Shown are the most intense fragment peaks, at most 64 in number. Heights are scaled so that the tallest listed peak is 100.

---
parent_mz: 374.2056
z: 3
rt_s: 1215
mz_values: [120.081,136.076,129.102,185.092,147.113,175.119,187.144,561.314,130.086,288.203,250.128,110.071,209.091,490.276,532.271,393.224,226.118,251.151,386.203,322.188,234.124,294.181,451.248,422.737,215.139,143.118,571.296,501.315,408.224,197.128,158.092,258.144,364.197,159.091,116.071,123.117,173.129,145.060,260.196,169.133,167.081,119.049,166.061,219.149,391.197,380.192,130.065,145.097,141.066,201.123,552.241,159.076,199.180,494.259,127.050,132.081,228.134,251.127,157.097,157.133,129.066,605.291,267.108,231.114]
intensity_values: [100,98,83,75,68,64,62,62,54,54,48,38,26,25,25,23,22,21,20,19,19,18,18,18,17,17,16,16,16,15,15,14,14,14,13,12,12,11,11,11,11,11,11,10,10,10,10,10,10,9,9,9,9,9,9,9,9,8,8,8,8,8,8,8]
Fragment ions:
- imm F, 120.081
- y1-H2O, 129.102
- b4-NH3++, 185.092
- y1, 147.113
- y1-NH3, 130.086
- b4, 386.203
- y2-H2O, 258.144
- y4, 494.259
- y5-NH3, 605.291
Assignment: KGEALQAFEK, probability 0.90
Theoretical neutral mass: 1119.5924 Da; Precursor error: +2.3 ppm; Intensity explained: 29%; Bond coverage: 3 of 9; From protein: Microtubule-associated protein 9 (MAP9, Q49MG5); Observed mass: 1119.595 Da; Residues the ladder does not order: K1-A4, L5-Q6, A7-E9

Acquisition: The origin of the sample is Homo sapiens. Affinity pull-down of Flag-tagged CaMKK2 from 293T cells under cystine starvation to identify CaMKK2-binding proteins. Flag-CaMKK2 immunoprecipitate is compared with an empty vector Flag control. Flag immunoprecipitation from 293T cells overexpressing Flag-EV or Flag-CaMKK2; SDS-PAGE separation, in-gel digestion, peptide extraction; LC-MS/MS on Q Exactive; Proteome Discoverer 2.1. Sample details: strain: HEK293T; material: cells; genotype: Flag empty vector; treatment: pull-down control (Flag empty vector); extract: anti-Flag immunoprecipitate. Proteins were digested with trypsin. Tandem mass spectra were obtained on Q Exactive by means of HCD fragmentation.